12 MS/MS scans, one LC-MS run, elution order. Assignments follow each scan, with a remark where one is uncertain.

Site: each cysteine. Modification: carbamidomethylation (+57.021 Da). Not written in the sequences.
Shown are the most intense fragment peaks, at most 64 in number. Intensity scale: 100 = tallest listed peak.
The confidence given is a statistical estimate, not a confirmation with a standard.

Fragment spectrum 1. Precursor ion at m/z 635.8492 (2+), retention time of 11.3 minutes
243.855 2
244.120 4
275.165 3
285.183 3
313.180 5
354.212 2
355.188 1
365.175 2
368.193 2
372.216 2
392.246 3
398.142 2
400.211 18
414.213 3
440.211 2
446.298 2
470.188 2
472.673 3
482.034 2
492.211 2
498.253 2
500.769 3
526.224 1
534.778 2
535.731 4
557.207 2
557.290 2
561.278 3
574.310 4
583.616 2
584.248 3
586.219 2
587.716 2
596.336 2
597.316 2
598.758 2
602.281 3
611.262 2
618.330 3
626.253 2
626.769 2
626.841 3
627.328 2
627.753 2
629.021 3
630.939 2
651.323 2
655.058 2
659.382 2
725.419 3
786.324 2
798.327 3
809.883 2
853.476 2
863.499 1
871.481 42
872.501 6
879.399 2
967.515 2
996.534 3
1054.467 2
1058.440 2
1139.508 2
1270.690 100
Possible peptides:
#1 DKGVPVTEAVQK - 90%
Precursor error: -7.1 ppm; Order not fixed by the main ion series: D1-V4, P5-V6, E8-V10, Q11-K12
Assignments: 275.165 y2; 400.211 b4; 498.253 PVTEA internal; 557.290 y5-NH3; 574.310 y5; 596.336 b6; 597.316 PVTEAV internal; 626.841 prec-H2O^2; 627.328 prec-NH3^2; 853.476 y8-H2O; 871.481 y8; 996.534 b10; 1270.690 prec

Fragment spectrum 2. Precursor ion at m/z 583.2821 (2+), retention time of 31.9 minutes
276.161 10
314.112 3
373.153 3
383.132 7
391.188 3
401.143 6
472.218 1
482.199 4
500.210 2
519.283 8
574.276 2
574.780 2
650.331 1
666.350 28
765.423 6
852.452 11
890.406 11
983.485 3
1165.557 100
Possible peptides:
#1 [-17.0265]-QAMSVFKDTR - 99%
Precursor error: -8.7 ppm; Order not fixed by the main ion series: Q1-A2, T9-R10
Assignments: 276.161 y2; 314.112 b3; 383.132 b4-H2O; 391.188 y3; 401.143 b4; 472.218 a5; 482.199 b5-H2O; 500.210 b5; 519.283 y4; 574.276 prec-H2O^2; 574.780 prec-H2O^2 iso1; 666.350 y5; 765.423 y6; 852.452 y7; 890.406 b8; 983.485 y8; 1165.557 prec

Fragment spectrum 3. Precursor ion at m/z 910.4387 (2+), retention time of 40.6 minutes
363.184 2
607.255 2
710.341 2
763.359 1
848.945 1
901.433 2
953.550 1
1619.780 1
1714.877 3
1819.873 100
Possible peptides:
#1 TGELEKVDILDEDSEK - 60%
Assignments: 363.184 y3; 607.255 y5; 710.341 y12^2; 901.433 prec-H2O^2; 1819.873 prec

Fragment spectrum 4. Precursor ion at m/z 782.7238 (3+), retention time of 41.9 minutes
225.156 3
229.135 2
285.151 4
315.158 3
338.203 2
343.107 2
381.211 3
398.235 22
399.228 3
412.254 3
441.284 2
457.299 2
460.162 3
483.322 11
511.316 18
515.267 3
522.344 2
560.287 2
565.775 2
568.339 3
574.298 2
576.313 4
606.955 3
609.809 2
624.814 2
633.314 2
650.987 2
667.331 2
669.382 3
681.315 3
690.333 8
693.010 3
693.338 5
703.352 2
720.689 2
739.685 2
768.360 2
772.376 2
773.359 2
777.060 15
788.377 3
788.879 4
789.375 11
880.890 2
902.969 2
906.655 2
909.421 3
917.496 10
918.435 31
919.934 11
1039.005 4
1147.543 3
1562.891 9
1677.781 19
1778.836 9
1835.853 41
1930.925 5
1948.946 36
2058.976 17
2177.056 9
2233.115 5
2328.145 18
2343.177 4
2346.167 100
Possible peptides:
#1 IGVQLGTTGDADATEVKDATVER - 99%
Precursor error: -9.1 ppm; Order not fixed by the main ion series: G2-V3, G9-A11, T14-E15, V16-K17, D18-R23
Assignments: 381.211 b4-NH3; 398.235 b4; 483.322 a5; 511.316 b5; 515.267 y9-NH3^2; 565.775 y10-NH3^2; 568.339 b6; 574.298 y10^2; 609.809 y11^2; 667.331 y12^2; 669.382 b7; 690.333 y6; 777.060 prec-NH3^3; 788.879 y15^2; 909.421 y18-H2O^2; 917.496 y8; 918.435 y18^2; 1039.005 y20^2; 1677.781 y16; 1778.836 y17; 1835.853 y18; 1930.925 y19-H2O; 1948.946 y19; 2058.976 y20-H2O; 2233.115 y22; 2346.167 prec

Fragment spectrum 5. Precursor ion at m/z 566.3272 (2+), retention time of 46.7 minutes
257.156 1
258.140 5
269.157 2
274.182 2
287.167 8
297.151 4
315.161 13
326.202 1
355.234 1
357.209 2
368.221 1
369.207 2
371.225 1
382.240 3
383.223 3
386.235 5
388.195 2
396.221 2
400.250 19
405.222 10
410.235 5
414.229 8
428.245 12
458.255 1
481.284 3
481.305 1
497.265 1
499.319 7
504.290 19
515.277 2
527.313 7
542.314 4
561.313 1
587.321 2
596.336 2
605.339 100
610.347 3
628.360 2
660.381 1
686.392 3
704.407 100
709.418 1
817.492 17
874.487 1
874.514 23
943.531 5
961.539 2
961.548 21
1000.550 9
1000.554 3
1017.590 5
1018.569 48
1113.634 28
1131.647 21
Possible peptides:
#1 IGSGLVTVMVR - 99%
Precursor error: -7.3 ppm; Order not fixed by the main ion series: V10-R11
Assignments: 257.156 y2-NH3; 258.140 b3; 274.182 y2; 287.167 a4; 297.151 b4-H2O; 315.161 b4; 357.209 SGLV internal; 371.225 GLVT internal; 388.195 y3-NH3; 400.250 y7-H2O^2; 405.222 y3; 410.235 b5-H2O; 428.245 b5; 481.284 y9^2; 499.319 a6; 504.290 y4; 527.313 b6; 587.321 y5-H2O; 605.339 y5; 610.347 b7-H2O; 628.360 b7; 686.392 y6-H2O; 704.407 y6; 709.418 b8-H2O; 817.492 y7; 874.514 y8; 943.531 y9-H2O; 961.548 y9; 1000.554 y10-H2O; 1018.569 y10; 1131.647 prec

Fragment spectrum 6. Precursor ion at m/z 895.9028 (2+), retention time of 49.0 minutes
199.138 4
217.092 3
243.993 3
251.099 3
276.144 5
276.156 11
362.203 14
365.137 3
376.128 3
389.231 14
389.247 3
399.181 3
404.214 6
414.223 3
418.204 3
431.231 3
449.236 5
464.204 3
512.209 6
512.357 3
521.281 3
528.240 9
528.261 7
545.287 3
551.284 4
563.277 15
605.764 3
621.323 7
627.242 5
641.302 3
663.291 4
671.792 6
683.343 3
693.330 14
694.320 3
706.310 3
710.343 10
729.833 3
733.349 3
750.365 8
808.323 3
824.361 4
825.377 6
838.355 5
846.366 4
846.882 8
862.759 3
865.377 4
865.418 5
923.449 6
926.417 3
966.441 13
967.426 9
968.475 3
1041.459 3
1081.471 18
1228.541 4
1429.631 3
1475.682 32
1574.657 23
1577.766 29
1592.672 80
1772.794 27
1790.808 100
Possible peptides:
#1 VVYSNFDTDETMLEK - 99%
Precursor error: -9.5 ppm; Order not fixed by the main ion series: T11-M12, E14-K15
Assignments: 276.156 y2; 362.203 b3; 389.247 y3; 431.231 b4-H2O; 449.236 b4; 512.209 YSNF internal; 563.277 b5; 605.764 y10-H2O^2; 621.323 y5; 663.291 y11-NH3^2; 671.792 y11^2; 693.330 b6-NH3; 706.310 y12-H2O^2; 710.343 b6; 733.349 y6-NH3; 750.365 y6; 825.377 b7; 846.366 y14^2; 926.417 b8; 966.441 y8; 1041.459 b9; 1081.471 y9; 1228.541 y10; 1429.631 y12; 1574.657 y13-H2O; 1592.672 y13; 1790.808 prec

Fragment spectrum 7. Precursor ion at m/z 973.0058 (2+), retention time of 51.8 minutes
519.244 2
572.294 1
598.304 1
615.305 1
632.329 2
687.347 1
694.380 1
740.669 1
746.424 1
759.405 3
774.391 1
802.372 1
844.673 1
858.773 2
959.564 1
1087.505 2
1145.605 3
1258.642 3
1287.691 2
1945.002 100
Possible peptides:
#1 AAVADMKDGEVILLENTR - 90%
Precursor error: -0.8 ppm; Order not fixed by the main ion series: A1-D5, M6-K7, G9-V11, E15-R18
Assignments: 519.244 y4; 615.305 y5-NH3; 632.329 y5; 687.347 b7; 759.405 y13^2; 802.372 b8; 1087.505 b11; 1258.642 y11; 1945.002 prec

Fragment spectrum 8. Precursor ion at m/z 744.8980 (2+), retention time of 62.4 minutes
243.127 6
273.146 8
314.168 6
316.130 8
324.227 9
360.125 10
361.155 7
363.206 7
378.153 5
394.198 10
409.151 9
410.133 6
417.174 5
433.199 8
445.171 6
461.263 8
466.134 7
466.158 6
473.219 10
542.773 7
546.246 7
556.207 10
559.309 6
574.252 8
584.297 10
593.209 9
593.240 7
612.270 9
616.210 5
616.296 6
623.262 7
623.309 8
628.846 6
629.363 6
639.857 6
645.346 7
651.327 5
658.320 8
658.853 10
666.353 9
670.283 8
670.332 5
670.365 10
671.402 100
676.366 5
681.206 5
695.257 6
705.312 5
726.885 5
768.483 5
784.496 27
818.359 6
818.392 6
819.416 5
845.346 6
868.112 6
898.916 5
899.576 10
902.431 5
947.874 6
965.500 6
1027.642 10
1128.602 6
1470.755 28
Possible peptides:
#1 MTTEELLPLVASGK - 90%
Precursor error: -6.1 ppm; Order not fixed by the main ion series: M1-T2, T3-L6, P8-L9, V10-K14
Assignments: 316.130 b3-H2O; 324.227 LLP internal; 445.171 b4-H2O; 461.263 y5; 473.219 TEEL internal; 628.846 y12^2; 670.365 y13-H2O^2; 671.402 y7; 705.312 b6; 784.496 y8; 818.392 b7

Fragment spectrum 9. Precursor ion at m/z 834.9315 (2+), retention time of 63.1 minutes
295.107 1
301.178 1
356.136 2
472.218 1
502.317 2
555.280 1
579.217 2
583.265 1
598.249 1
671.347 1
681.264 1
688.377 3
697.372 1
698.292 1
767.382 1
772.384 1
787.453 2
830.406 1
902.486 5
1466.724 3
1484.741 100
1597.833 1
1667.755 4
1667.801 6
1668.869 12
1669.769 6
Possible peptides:
#1 AIPEENLDVADLEIK - 90%
Precursor error: -8.0 ppm; Order not fixed by the main ion series: P3-L7, A10-D11, L12-K15
Assignments: 502.317 y4; 583.265 PEENL internal; 688.377 y6; 698.292 PEENLD internal; 767.382 b7; 787.453 y7; 902.486 y8; 1466.724 y13-H2O; 1484.741 y13; 1597.833 y14; 1668.869 prec

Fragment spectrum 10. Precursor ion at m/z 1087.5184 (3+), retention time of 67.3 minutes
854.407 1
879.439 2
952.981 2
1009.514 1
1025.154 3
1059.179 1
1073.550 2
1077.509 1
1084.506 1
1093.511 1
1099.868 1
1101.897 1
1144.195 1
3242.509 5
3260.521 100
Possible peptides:
#1 STFSEDNGYELIFDDAQQKQENQLTAIR - 60%
Assignments: 879.439 y15^2; 952.981 y16^2; 1009.514 y17^2; 3260.521 prec

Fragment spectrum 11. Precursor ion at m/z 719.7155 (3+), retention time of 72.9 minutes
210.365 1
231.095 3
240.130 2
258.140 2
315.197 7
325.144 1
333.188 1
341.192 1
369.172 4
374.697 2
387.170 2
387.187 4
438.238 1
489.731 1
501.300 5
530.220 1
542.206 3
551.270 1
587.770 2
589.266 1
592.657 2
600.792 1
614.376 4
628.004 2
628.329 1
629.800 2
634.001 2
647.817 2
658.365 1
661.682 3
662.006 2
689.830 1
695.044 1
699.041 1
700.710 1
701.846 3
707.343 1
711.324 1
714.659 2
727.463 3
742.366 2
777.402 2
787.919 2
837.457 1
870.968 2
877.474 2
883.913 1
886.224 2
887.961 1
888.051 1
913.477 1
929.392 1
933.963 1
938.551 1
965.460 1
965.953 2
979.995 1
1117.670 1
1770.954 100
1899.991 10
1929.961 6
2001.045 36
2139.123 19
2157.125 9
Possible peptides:
#1 GVTEPVDDDLKNFILSVPAK - 90%
Precursor error: -5.5 ppm; Order not fixed by the main ion series: D7-F13, S16-V17, P18-K20
Assignments: 231.095 TE internal; 240.130 b3-H2O; 258.140 b3; 315.197 y3; 369.172 b4-H2O; 387.187 b4; 501.300 y5; 542.206 PVDDD internal; 614.376 y6; 634.001 y17^3; 700.710 y19^3; 707.343 b13-NH3^2; 727.463 y7; 787.919 y14^2; 837.457 y15^2; 877.474 y16-NH3^2; 913.477 b17-NH3^2; 1770.954 y16; 1899.991 y17; 2001.045 y18; 2157.125 prec

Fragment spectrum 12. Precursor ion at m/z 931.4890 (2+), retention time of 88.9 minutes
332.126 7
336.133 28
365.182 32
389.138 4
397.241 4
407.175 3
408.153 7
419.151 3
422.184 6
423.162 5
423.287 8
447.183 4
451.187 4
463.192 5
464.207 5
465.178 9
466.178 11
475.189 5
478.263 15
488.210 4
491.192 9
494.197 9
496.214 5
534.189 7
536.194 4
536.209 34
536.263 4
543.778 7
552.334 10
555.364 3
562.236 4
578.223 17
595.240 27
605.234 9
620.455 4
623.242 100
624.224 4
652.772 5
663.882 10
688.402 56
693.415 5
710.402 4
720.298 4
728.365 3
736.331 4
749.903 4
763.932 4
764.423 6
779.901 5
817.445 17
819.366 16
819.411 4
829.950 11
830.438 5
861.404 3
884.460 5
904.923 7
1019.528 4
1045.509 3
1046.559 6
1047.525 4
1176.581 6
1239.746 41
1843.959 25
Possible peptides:
#1 GFMEASPVLLEPIISMK - 99%
Precursor error: -5.1 ppm; Order not fixed by the main ion series: G1-M3, P12-I13, S15-K17
Assignments: 332.126 MEA internal; 336.133 b3; 365.182 y3; 397.241 SPVL internal; 408.153 FME internal; 465.178 b4; 478.263 y4; 536.209 b5; 552.334 PVLLE internal; 605.234 b6-H2O; 623.242 b6; 663.882 y12^2; 688.402 y6; 720.298 b7; 763.932 y14^2; 817.445 y7; 819.366 b8; 1239.746 y11

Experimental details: The protease used was trypsin.